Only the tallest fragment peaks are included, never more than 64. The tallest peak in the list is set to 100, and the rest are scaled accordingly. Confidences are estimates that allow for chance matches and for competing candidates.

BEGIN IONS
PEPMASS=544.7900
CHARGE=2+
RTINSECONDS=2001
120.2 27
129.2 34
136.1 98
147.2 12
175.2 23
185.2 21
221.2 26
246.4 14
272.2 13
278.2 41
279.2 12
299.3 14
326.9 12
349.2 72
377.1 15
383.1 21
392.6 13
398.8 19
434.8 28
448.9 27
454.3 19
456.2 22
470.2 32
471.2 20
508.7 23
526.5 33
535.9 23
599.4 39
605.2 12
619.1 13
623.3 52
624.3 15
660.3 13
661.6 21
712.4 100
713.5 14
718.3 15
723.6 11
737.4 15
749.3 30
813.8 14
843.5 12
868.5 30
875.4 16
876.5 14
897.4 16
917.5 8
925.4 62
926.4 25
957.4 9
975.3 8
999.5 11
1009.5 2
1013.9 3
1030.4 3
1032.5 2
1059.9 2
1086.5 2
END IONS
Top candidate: YGGVIESHVK
Certainty: almost certain, 99%
PTMs: none
Chemical formula: C49H77N13O15
Theoretical neutral mass: 1087.5662 Da
Explained intensity: 47%
Bond coverage: 9 of 9
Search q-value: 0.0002
Protein: Transferrin receptor protein 1 (tfr1b, A0AB32TIL0)
Residues: 619-628
Species: Danio rerio
Precursor neutral mass: 1087.565 Da
Residues the ladder does not order: none
Fragment matches:
y1	147.2
y2	246.4
y3	383.1
y4	470.2
y5	599.4
y6	712.4
y8	868.5
y8 2+	434.8
y9	925.4
b2	221.2
b3	278.2
b4	377.1
b6	619.1
b8	843.5
y1-H2O	129.2
a4	349.2
prec-H2O 2+	535.9
y6 isotope	713.5
y9 isotope	926.4

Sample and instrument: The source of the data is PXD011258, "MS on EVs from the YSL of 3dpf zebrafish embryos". The biological material was derived from Danio rerio. Experimental condition: material: extracellular vesicles. Enzyme: trypsin. Tandem mass spectra were obtained on LTQ Orbitrap by means of HCD fragmentation. Fragment m/z values are accurate only to about 0.5.